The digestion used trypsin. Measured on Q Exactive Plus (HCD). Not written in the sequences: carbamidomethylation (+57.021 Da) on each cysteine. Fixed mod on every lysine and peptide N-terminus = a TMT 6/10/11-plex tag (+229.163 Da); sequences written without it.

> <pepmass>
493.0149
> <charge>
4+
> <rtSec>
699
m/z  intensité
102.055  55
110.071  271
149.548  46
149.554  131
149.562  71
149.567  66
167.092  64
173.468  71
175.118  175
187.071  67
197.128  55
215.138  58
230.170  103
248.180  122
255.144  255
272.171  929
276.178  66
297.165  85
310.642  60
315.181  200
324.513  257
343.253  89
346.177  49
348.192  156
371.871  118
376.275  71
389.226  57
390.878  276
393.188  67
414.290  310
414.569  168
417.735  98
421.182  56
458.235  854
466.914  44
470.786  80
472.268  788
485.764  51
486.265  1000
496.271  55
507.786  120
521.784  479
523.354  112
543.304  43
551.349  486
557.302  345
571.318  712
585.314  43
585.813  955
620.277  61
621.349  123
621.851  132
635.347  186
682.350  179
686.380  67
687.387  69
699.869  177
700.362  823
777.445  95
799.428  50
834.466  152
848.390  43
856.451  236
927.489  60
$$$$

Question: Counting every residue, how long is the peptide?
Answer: Length: 17 residues.

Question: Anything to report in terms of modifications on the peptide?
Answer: Modifications to report: none.

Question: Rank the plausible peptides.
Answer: IAHPEGHAAGVELGEPR [0.99]

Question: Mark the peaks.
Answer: 175.118: y1 | 272.171: y2 | 458.235: y4 | 571.318: y5 | 700.362: y6 | 799.428: y7 | 856.451: y8 | 927.489: y9 | 343.253: b1 | 414.290: b2 | 551.349: b3 | 276.178: b3^2+ | 777.445: b5 | 389.226: b5^2+ | 834.466: b6 | 417.735: b6^2+ | 486.265: b7^2+ | 324.513: b7^3+ | 521.784: b8^2+ | 348.192: b8^3+ | 557.302: b9^2+ | 371.871: b9^3+ | 585.813: b10^2+ | 390.878: b10^3+ | 635.347: b11^2+ | 699.869: b12^2+ | 466.914: b12^3+ | 255.144: y2-NH3 | 682.350: y6-H2O | 523.354: a3 | 187.071: int(EG) | 421.182: int(HPEG) | 102.055: imm. E | 110.071: imm. H | 230.170: intact tag

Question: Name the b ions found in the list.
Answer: b1, b2, b3, b5, b6, b7, b8, b9, b10, b11 and b12.